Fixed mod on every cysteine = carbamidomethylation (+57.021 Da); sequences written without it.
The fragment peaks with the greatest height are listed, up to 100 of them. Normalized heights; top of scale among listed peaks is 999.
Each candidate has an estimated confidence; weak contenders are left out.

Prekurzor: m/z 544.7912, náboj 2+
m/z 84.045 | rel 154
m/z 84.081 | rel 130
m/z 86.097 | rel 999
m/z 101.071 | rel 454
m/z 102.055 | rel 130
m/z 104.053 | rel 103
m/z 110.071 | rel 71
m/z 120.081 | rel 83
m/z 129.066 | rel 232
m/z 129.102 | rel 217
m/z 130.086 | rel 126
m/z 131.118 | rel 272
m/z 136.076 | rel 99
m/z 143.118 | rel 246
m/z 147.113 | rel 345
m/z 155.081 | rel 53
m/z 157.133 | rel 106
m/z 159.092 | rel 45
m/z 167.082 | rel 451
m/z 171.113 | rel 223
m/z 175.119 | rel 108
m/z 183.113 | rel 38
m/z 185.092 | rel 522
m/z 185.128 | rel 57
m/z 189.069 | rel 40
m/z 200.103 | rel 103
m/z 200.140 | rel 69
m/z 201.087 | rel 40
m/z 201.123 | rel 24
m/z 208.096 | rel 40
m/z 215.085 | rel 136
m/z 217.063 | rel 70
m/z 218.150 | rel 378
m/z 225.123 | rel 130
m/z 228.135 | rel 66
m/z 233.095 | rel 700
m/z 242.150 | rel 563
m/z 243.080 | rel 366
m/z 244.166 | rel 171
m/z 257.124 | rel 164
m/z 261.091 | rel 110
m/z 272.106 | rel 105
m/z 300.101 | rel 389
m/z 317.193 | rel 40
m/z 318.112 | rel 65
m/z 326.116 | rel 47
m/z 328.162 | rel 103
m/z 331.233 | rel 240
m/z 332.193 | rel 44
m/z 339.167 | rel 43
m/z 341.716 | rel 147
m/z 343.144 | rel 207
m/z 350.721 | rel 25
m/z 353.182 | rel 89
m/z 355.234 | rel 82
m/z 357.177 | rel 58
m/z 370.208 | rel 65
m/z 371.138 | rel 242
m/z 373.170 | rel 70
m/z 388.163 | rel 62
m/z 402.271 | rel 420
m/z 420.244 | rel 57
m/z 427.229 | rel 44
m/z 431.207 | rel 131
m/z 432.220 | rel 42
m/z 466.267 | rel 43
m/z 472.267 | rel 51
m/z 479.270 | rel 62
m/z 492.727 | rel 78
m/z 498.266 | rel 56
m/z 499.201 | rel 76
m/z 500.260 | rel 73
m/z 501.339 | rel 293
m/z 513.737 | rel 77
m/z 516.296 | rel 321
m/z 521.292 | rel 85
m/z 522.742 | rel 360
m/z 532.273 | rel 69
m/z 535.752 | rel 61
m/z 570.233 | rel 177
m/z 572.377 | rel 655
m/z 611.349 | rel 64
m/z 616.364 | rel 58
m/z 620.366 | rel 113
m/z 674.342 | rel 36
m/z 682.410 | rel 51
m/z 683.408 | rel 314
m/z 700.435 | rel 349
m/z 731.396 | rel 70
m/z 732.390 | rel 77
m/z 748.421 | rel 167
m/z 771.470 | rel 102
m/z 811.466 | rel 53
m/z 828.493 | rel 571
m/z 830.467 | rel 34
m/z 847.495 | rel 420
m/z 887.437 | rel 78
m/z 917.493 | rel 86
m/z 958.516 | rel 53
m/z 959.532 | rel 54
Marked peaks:
* 147.113 = y1 +K
* 218.150 = y2 +A
* 331.233 = y3 +L
* 402.271 = y4 +A
* 501.339 = y5 +V
* 572.377 = y6 +A
* 700.435 = y7 +Q
* 350.721 = y7^2
* 771.470 = y8 +A
* 828.493 = y9 +G
* 959.532 = y10 +M
* 261.091 = b2 +EM
* 318.112 = b3 +G
* 129.102 = y1-18
* 130.086 = y1-17
* 200.140 = y2-18
* 201.123 = y2-17
* 683.408 = y7-17
* 811.466 = y9-17
* 243.080 = b2-18
* 300.101 = b3-18
* 371.138 = b4-18
* 499.201 = b5-18
* 570.233 = b6-18
* 102.055 = a1
* 233.095 = a2
* 129.066 = internal GA
* 143.118 = internal AV-28
* 157.133 = internal AL-28
* 171.113 = internal AV
* 185.128 = internal AL
* 189.069 = internal MG
* 200.103 = internal AQ
* 242.150 = internal AVA
* 257.124 = internal GAQ
* 328.162 = internal GAQA
* 355.234 = internal AVAL
* 370.208 = internal AQAV
* 388.163 = internal MGAQ
* 84.045 = immonium E-18
* 84.081 = immonium K-17
* 86.097 = immonium L/I
* 101.071 = immonium Q
* 104.053 = immonium M
Best hit: EMGAQAVALAK (very strong, 99%)
Formula: C46H81N13O15S
Calculated mass: 1087.5696 Da
Backbone bonds with an ion: 10 of 10
Observed mass: 1087.568 Da
Cleavage: one end was not made by the enzyme
Stretches of unproven order: none

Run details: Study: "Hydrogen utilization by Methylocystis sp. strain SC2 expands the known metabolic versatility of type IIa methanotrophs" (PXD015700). The sample was prepared from Methylocystis hydrogenophila. Cell pellets lysed by sonication in 2% sodium deoxycholate with TCEP at 95 °C, alkylated with iodoacetamide, digested with LysC and trypsin, SDC removed with TFA, C18 desalted; label-free LC-MS/MS on Q Exactive. Conditions of this sample: strain: SC2; material: cells. Enzymatic digestion was performed using trypsin. What were the spectra measured on? Q Exactive.